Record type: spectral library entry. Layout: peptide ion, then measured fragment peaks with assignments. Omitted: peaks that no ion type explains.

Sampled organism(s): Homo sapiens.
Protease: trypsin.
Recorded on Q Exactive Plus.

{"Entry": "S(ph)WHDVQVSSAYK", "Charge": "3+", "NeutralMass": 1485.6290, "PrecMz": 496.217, "ms2": [[129.101,40,"y1-H2O"],[136.075,37,"Y immonium"],[147.112,35,"y1"],[228.097,17,"internal SSA-H2O"],[246.107,12,"internal SSA"],[278.145,3,"y5++"],[292.165,5,"y2-H2O"],[310.175,46,"y2"],[324.144,8,"internal WH"],[345.176,4,"internal VSSA"],[368.162,8,"b6-H3PO4++"],[381.214,20,"y3"],[393.167,15,"b3-H3PO4"],[409.172,4,"internal SSAY"],[468.245,38,"y4"],[508.193,46,"b4-H3PO4"],[555.276,100,"y5"],[606.171,10,"b4"],[607.264,49,"b5-H3PO4"],[654.344,45,"y6"],[705.239,18,"b5"],[735.318,29,"b6-H3PO4"],[765.377,11,"y7-NH3"],[833.295,13,"b6"]]}
How sure: 0.99